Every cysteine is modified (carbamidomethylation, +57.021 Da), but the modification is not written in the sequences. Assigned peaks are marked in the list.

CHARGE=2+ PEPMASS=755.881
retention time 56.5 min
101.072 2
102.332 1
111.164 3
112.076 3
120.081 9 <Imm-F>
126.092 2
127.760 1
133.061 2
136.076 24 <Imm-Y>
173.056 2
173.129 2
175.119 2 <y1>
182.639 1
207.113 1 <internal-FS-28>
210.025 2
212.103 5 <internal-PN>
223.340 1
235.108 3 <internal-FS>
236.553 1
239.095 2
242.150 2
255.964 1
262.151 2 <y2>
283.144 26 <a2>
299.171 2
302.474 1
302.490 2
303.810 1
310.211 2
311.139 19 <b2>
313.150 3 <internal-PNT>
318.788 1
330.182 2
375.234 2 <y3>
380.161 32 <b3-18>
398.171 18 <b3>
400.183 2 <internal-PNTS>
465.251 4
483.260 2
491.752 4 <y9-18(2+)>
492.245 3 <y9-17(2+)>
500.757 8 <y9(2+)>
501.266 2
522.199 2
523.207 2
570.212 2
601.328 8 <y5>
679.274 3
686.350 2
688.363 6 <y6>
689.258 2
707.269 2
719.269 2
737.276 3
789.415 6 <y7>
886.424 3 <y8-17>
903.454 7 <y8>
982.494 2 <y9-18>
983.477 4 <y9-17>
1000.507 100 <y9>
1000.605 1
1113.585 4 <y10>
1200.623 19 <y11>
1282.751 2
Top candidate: YFSLPNTSPEISR - 99%
Mods: none; Explained intensity: 82%; Backbone bonds with an ion: 10 of 12; From protein: Desmocollin-3 (DSC3, Q14574); Location: 609-621; Taxon: Homo sapiens; Termini: one end was not made by the enzyme

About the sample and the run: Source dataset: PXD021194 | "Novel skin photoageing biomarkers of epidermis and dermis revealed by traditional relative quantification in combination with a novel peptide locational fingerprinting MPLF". The biological material was derived from Homo sapiens. Sample details: material: skin epidermis. Digestion was done with trypsin. Fragment spectra were generated by HCD and measured on Q Exactive.